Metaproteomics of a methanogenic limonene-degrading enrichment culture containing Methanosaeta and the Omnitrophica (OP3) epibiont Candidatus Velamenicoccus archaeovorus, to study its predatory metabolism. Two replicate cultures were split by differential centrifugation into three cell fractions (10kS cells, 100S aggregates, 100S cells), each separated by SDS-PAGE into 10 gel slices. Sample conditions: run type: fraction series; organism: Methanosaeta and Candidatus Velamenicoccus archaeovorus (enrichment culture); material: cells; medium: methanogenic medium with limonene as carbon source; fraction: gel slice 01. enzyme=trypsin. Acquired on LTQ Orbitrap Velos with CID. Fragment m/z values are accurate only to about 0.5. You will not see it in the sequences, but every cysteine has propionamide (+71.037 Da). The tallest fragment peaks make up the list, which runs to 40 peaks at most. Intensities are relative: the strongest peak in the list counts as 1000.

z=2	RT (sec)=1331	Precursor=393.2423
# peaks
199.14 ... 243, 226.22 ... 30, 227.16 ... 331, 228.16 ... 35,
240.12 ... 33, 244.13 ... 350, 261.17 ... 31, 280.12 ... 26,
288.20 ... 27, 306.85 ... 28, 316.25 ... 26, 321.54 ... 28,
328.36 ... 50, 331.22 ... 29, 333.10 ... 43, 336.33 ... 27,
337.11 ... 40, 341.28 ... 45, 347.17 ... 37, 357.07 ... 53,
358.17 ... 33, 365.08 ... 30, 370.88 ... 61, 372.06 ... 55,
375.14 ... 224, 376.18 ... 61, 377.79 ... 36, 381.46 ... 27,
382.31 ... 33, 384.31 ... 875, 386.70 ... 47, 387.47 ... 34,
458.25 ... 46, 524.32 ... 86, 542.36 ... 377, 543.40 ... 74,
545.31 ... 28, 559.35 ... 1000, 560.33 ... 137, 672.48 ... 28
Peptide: IITVDPK [90%]
Matched intensity: 75%; Bond coverage: 4 of 6; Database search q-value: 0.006; Observed mass: 784.470 Da
Peak assignments: a_2 at 199.14 | y_2-H2O at 226.22 | b_2 at 227.16 | y_2 at 244.13 | y_3-H2O at 341.28 | parent-H2O²⁺ at 384.31 | y_4 at 458.25 | b_5-H2O at 524.32 | b_5 at 542.36 | b_5 iso1 at 543.40 | y_5 at 559.35 | y_5 iso1 at 560.33 | y_6 at 672.48